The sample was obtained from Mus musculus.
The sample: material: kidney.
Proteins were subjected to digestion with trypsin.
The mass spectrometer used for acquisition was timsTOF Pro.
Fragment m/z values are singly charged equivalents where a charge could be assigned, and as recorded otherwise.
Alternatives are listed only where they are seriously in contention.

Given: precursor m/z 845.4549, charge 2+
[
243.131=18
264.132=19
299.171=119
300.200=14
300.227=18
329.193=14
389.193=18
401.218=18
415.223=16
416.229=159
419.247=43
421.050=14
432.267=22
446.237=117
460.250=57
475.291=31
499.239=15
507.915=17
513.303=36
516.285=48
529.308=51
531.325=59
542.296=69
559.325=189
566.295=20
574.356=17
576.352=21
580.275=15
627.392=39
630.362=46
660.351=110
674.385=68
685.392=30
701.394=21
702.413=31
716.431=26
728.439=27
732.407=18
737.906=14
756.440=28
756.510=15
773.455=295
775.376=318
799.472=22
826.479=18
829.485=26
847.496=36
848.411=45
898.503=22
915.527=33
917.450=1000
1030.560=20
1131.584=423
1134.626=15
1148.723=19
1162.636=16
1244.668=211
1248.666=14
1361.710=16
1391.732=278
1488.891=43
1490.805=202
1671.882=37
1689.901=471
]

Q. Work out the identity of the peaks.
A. 329.19 y(3) +GPR, 416.23 y(4) +S, 529.31 y(5) +L, 660.35 y(6) +M, 775.38 y(7) +D, 917.45 y(9) +AA, 1131.58 y(10) +K(+86.04), 566.30 y(10)^2, 1244.67 y(11) +L, 1391.73 y(12) +F, 1490.81 y(13) +V, 299.17 b(3) +AQV, 446.24 b(4) +F, 559.33 b(5) +L, 773.46 b(6) +K(+86.04), 915.53 b(8) +AA, 1030.56 b(9) +D, 1361.71 b(12) +MLS, 542.30 b(5)-17, 826.48 b(7)-18, 898.50 b(8)-17, 531.33 a(5), 1689.90 precursor, 475.29 internal FLK(+86.04), 574.36 internal VFLK(+86.04)

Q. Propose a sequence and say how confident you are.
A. AQVFLK(+86.04)AADMLSGPR [90%]

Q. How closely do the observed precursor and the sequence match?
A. Against the calculated m/z of 845.4533, the error is +1.9 ppm.